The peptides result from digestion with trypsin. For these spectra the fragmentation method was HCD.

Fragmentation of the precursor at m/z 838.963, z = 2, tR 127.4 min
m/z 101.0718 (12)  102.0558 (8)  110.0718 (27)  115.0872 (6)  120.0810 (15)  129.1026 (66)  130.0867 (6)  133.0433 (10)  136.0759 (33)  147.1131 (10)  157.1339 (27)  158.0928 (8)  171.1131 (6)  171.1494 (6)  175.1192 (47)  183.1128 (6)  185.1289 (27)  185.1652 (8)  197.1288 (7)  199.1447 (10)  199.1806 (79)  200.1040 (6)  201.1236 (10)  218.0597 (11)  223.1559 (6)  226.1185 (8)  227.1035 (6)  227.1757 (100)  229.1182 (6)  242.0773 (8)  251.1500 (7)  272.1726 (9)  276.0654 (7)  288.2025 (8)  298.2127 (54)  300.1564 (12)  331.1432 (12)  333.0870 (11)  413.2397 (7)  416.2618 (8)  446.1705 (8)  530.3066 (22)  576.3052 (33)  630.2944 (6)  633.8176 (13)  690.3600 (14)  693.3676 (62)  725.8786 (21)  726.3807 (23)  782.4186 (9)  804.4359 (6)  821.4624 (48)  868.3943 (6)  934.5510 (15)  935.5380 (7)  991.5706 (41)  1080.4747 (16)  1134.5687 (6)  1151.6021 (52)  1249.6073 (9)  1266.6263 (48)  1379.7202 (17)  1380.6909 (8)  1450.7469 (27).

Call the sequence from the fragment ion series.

Since the precursor at m/z 838.963 has charge 2+, its neutral mass is 1675.911 Da.

y ladder, read from the C-terminal end, beginning with water plus a proton (19.018):
y1 175.1192: +156.1014 = R
y2 288.2025: +113.0833 = L/I
y3 416.2618: +128.0593 = Q
y4 530.3066: +114.0448 = N
y5 693.3676: +163.0610 = Y
y6 821.4624: +128.0948 = K
y7 934.5510: +113.0886 = L/I
y8 991.5706: +57.0196 = G
y9 1151.6021: +160.0315 = C(+57.02)
y10 1266.6263: +115.0242 = D
y11 1379.7202: +113.0939 = L/I
y12 1450.7469: +71.0267 = A
Mass difference, last y ion to MH+: 226.17 = perhaps L/I + L/I

From the N-terminus, the b series, with one proton (1.007) as its origin:
b2 227.1757: +226.1684 = perhaps L/I + L/I
b3 298.2127: +71.0370 = A

Reading, N- to C-terminus: (226.1684 Da)ALDC[Carbamidomethyl]GLKYNQLR (unresolved stretches are given as masses). L stands for leucine or isoleucine, which have the same mass.

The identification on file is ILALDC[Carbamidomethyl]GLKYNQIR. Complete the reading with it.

IL weighs 226.168, for the gap of 226.1684.
The peptide's calculated mass is 1675.908 Da.

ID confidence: 99%
Marked peaks:
mz,ion
227.1757,b2
199.1806,a2
693.3676,y5
298.2127,b3
1151.6021,y9
821.4624,y6
1266.6263,y10
175.1192,y1
991.5706,y8
136.0759,immonium Y
576.3052,y9^2
185.1289,int. LA
1450.7469,y12
157.1339,int. LA-28
726.3807,y12^2 13C
530.3066,y4
725.8786,y12^2
1379.7202,y11
934.5510,y7
690.3600,y11^2
633.8176,y10^2
101.0718,immonium Q
331.1432,int. C[Carbamidomethyl]GL
300.1564,int. ALD
333.0870,int. DC[Carbamidomethyl]G
218.0597,int. C[Carbamidomethyl]G
133.0433,immonium C(cam)
201.1236,int. LD-28
782.4186,y13^2
1249.6073,y10-17
288.2025,y2
416.2618,y3
446.1705,int. LDC[Carbamidomethyl]G
158.0928,y1-17
276.0654,int. DC[Carbamidomethyl]
413.2397,int. LALD
804.4359,y6-17
1134.5687,y9-17
171.1131,int. GL
229.1182,int. LD